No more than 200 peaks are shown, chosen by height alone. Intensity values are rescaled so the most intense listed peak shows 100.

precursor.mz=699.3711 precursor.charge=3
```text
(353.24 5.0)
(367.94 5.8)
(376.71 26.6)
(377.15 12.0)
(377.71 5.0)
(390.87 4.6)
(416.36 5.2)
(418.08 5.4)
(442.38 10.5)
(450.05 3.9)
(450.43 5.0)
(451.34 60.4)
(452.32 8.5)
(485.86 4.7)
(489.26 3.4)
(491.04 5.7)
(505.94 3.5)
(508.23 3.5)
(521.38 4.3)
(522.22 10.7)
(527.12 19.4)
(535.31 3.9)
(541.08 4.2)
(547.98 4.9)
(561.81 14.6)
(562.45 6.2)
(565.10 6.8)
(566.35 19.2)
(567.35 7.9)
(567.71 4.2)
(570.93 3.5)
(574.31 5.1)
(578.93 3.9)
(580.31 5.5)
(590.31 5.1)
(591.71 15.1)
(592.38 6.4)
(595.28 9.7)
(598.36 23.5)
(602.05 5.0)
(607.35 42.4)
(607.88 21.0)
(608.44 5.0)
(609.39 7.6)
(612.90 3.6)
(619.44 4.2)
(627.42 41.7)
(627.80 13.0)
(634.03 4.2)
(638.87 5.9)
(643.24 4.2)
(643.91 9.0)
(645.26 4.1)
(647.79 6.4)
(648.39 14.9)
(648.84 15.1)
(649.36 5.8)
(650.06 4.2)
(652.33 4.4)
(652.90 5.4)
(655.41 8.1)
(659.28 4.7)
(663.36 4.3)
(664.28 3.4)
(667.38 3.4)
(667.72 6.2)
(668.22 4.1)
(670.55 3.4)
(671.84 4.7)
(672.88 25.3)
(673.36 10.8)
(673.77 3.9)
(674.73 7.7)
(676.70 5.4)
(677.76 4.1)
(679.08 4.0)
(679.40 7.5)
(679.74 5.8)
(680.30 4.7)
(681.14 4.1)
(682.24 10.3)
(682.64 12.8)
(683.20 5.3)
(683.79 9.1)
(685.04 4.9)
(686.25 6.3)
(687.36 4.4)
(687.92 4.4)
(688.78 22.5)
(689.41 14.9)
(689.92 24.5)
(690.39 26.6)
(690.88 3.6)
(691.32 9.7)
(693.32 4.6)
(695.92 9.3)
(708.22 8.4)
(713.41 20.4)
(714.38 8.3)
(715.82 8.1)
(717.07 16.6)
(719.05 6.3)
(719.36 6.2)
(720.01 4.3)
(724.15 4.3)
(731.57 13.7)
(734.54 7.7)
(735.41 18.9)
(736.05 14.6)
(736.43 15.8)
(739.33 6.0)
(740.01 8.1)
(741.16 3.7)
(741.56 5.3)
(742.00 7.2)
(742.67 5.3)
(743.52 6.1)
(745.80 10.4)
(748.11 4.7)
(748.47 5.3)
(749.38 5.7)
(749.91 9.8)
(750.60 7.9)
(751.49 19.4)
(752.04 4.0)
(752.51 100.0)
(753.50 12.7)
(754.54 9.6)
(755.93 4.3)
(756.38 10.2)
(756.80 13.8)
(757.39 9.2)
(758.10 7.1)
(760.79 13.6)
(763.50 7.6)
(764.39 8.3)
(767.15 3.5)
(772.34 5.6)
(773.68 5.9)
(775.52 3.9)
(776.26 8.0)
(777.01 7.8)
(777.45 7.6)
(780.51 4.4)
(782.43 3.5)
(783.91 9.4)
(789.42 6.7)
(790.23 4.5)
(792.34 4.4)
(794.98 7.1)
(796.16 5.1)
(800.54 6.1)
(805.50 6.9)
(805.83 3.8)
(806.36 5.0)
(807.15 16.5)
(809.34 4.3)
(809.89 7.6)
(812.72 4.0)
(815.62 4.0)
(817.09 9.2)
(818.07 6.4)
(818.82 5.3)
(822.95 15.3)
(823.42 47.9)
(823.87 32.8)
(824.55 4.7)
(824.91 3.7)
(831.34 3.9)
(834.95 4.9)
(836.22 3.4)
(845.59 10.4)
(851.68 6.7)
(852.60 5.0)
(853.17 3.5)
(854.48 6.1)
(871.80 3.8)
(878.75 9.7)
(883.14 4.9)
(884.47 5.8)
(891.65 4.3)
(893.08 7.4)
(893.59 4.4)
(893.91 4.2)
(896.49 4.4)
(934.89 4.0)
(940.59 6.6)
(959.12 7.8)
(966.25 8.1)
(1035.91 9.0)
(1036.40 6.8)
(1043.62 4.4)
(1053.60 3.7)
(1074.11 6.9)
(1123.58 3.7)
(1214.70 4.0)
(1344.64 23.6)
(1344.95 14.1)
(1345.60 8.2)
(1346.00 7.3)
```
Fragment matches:
442.38 → y5++
451.34 → y1
452.32 → y1 M+1
522.22 → y6++
598.36 → y2
607.35 → b8++
655.41 → y3
672.88 → b9++
679.40 → b4
735.41 → y4-NH3
749.91 → b11++
752.51 → y4
753.50 → y4 M+1
780.51 → b5
823.42 → b12++
940.59 → b6
1043.62 → y6
1053.60 → b7
1344.64 → b9
Plausible peptides:
- [TMTpro]-IGGFTC[Carbamidomethyl]LC[Carbamidomethyl]MPGFK[TMTpro], 99%
Mods: a TMTpro tag on the N-terminus, carbamidomethylation on C6, carbamidomethylation on C8 and a TMTpro tag on K13
Molecular formula: C82[13C]14H152N18[15N]4O23S3
Precursor mass error: +0.0 ppm
Matched intensity: 23%

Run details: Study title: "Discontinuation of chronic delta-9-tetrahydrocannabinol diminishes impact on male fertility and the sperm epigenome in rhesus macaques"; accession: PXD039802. Organism(s): Macaca mulatta. Recorded for this sample: run type: fraction series; material: seminal fluid; mixed conditions: pre-THC, moderate THC, heavy THC and post-discontinuation samples plus pooled reference. Digestion was done with trypsin. Spectra were acquired on Orbitrap Fusion. The fragment scans are low resolution (about ±0.5 m/z).